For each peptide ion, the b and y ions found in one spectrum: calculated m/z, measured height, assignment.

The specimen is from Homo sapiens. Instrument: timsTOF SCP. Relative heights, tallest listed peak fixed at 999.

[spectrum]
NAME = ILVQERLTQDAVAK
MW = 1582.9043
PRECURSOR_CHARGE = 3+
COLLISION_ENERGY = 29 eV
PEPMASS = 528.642
> 218.1499  461 y2
> 227.1754  362 b2
> 388.2554  534 y4
> 501.2906  474 y9^2
> 503.2824  388 y5
> 565.8118  353 y10^2
> 629.8411  779 y11^2
> 631.3409  155 y6
> 679.3754  999 y12^2
> 732.3887  258 y7
> 735.9174  853 y13^2
> 953.5778  271 b8

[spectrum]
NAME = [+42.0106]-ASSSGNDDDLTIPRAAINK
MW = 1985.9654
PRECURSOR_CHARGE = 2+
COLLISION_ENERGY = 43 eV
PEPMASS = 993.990
> 374.2398  579 y3
> 516.3140  738 y5
> 661.2424  757 b7
> 769.4679  999 y7
> 882.5519  566 y8
> 1004.3803  732 b10
> 1096.6837  452 y10

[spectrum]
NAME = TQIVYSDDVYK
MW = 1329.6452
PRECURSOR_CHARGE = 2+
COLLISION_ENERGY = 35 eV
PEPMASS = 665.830
> 230.1135  354 b2
> 310.1761  600 y2
> 343.1976  582 b3
> 409.2445  999 y3
> 442.2660  550 b4
> 639.2985  544 y5
> 726.3304  266 y6
> 889.3938  405 y7
> 988.4622  436 y8
> 1101.5463  272 y9

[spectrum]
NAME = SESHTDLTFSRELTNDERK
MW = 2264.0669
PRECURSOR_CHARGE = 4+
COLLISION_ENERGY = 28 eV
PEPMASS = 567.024
> 217.0819  427 b2
> 331.1668  994 y5^2
> 381.6907  853 y6^2
> 432.2565  427 y3
> 436.1932  810 b8^2
> 438.2327  729 y7^2
> 441.1729  637 b4
> 542.2205  443 b5
> 547.2834  508 y4
> 624.3206  999 y10^2
> 657.2474  513 b6
> 661.3264  670 y5
> 695.8153  519 b12^2
> 697.8548  626 y11^2
> 748.3786  281 y12^2
> 752.3574  448 b13^2
> 762.3741  124 y6
> 770.3315  356 b7
> 802.8812  642 b14^2
> 862.4341  243 y14^2
> 871.3792  130 b8
> 875.4581  227 y7
> 912.9579  589 y15^2
> 981.9374  519 b17^2